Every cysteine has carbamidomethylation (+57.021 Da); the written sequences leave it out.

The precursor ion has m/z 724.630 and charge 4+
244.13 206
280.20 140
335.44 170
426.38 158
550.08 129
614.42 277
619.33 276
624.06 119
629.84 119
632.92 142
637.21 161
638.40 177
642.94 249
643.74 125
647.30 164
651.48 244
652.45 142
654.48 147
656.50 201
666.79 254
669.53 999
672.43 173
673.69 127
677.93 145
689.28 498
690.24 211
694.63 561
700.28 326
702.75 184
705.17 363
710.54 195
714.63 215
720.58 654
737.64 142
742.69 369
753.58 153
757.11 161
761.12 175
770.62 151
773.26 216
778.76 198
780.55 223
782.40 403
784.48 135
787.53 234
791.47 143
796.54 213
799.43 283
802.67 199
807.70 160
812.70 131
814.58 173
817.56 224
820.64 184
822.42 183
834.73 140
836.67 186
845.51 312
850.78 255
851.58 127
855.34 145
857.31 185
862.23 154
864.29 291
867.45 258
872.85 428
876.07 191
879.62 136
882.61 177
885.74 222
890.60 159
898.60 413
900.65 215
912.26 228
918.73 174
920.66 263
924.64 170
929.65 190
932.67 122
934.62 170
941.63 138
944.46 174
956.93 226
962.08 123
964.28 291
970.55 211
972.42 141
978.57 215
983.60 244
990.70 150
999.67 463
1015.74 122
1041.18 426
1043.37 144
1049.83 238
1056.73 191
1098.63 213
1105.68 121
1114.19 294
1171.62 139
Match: AAHFTRDLADEGKAIQDSATQPTVKPK, probability 99%
Modifications: none
Elemental formula: C125H203N37O42
Monoisotopic mass: 2894.4886 Da
Cleavages seen: 10 of 26
From protein: (E3-independent) E2 ubiquitin-conjugating enzyme isoform X1 (UBE2O, A0ABM5FMF8)
Protein positions: 1283-1309
Organism: Pogona vitticeps
Measured neutral mass: 2894.491 Da
Peak labels: y2 244.13, b3 280.20, b10++ 550.08, y6 669.53, parent-H2O++++ 720.58, y14++ or b14++ 742.69, b7-NH3 782.40, b7 799.43, y24+++ 872.85, y8 898.60, b17++ 920.66, b18++ 964.28, b9 983.60, b19++ 999.67, b20-H2O++ 1041.18, y10 1056.73, b10 1098.63, b21++ 1114.19, y11 1171.62

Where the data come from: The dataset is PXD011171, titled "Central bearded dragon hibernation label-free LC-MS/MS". This one is from Pogona vitticeps. The study profiles transcriptome and proteome changes across the hibernation season in a reptile, the central bearded dragon. Brain, heart and skeletal muscle were taken from three male animals per time point; proteomics compared late hibernation with 2 months post-arousal using label-free quantification. Proteins were digested with trypsin. Acquisition was done on Orbitrap Fusion Lumos. Expect fragment mass errors of up to 0.5 m/z.